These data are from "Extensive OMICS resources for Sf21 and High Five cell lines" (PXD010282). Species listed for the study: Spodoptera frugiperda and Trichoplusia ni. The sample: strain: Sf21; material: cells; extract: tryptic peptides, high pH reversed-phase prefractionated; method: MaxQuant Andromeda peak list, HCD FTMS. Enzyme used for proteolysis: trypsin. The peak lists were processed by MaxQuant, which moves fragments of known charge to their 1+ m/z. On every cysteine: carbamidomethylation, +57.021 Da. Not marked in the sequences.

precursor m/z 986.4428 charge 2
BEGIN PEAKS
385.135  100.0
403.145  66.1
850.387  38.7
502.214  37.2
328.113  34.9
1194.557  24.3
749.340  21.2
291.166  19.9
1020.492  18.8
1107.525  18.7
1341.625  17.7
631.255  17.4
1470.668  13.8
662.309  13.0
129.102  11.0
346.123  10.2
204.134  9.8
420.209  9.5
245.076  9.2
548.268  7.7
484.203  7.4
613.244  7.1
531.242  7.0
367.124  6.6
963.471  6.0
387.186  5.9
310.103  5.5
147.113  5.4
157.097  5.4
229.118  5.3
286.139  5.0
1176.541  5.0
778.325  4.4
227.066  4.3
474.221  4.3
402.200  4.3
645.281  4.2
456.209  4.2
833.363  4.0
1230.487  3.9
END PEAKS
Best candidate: (fo)-SETGVEFSSGITSNQESGK
Probability correct: 90%
Elemental formula: C80H126N22O36
Theoretical neutral mass: 1970.8705 Da
Precursor error: +0.3 ppm
Intensity explained: 97%
Bonds covered: 17 of 18
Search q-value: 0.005
Observed mass: 1970.871 Da
Stretches of unproven order: S1-E2
Assignments: 129.102 y1-H2O; 147.113 y1; 157.097 int. GV; 204.134 y2; 227.066 b2-H2O; 229.118 int. VE; 245.076 b2; 286.139 int. GVE; 291.166 y3; 328.113 b3-H2O; 346.123 b3; 385.135 b4-H2O; 387.186 int. ETGV; 402.200 y4-H2O; 403.145 b4; 420.209 y4; 474.221 a5; 484.203 b5-H2O; 502.214 b5; 531.242 y5-NH3; 548.268 y5; 613.244 b6-H2O; 631.255 b6; 645.281 y6-NH3; 662.309 y6; 749.340 y7; 778.325 b7; 833.363 y8-NH3; 850.387 y8; 963.471 y9; 1020.492 y10; 1107.525 y11; 1176.541 y12-H2O; 1194.557 y12; 1341.625 y13; 1470.668 y14